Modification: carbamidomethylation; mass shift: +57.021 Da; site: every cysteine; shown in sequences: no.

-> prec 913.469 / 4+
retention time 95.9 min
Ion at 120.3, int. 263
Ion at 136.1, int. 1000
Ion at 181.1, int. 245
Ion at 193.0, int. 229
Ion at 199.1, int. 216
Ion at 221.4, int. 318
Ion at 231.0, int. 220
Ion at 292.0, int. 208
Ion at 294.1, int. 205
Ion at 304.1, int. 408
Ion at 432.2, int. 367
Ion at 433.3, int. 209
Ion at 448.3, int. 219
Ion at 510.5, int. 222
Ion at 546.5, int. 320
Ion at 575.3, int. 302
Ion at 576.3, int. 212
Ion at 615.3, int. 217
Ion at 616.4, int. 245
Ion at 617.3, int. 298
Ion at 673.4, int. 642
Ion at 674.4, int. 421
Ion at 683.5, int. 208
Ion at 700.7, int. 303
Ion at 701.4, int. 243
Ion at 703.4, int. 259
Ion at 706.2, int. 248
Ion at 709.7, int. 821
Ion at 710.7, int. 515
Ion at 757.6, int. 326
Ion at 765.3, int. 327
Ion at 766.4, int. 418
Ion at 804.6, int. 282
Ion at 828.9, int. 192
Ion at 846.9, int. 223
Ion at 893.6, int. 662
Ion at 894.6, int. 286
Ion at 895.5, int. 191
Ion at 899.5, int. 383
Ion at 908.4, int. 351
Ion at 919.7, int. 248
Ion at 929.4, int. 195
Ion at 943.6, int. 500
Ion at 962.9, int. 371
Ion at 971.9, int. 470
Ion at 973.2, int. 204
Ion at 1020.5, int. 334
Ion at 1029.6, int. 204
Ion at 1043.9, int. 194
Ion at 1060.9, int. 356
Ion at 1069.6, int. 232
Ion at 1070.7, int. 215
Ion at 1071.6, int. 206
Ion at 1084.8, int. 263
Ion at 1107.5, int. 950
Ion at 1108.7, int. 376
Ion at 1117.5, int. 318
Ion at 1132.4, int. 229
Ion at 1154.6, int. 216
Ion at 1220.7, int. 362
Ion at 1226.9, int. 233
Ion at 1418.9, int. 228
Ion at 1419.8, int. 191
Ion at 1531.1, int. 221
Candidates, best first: {"FTQAGSEVSALLGRIPSAVGYQPTLSTDMGALQER": 0.90}
PTMs: none
Monoisotopic mass: 3649.8410 Da
Share of listed intensity explained: 40%
Cleavages seen: 12 of 34
Protein's organism: Methylorubrum extorquens
Precursor neutral mass: 3649.847 Da
Order taken from the database: F1-A4, G5-I15, P16-A18, V19-G20, Y21-Q22, P23-T24, T27-M29, A31-L32, E34-R35
Ions assigned:
imm Y: 136.1
b2-H2O: 231.0
y2: 304.1
y3: 432.2
b4: 448.3
y5: 616.4
y6: 673.4
b14++ or y13++: 709.7
b18++: 893.6
b20++: 971.9
y9: 1020.5
y20++: 1060.9
y10: 1107.5
y10 isotope: 1108.7
y21++ or b22++: 1117.5
y11: 1220.7
y13: 1418.9
y13 isotope: 1419.8

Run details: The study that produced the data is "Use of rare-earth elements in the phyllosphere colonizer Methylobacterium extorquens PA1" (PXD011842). This sample is of Methylorubrum extorquens PA1 origin. Sample details: strain: PA1; material: bacterial cells. Enzymatic digestion was performed using trypsin. The peptide ions were fragmented by HCD; the mass spectrometer was Orbitrap Fusion. Low-resolution MS/MS; allow 0.5 m/z on fragment masses.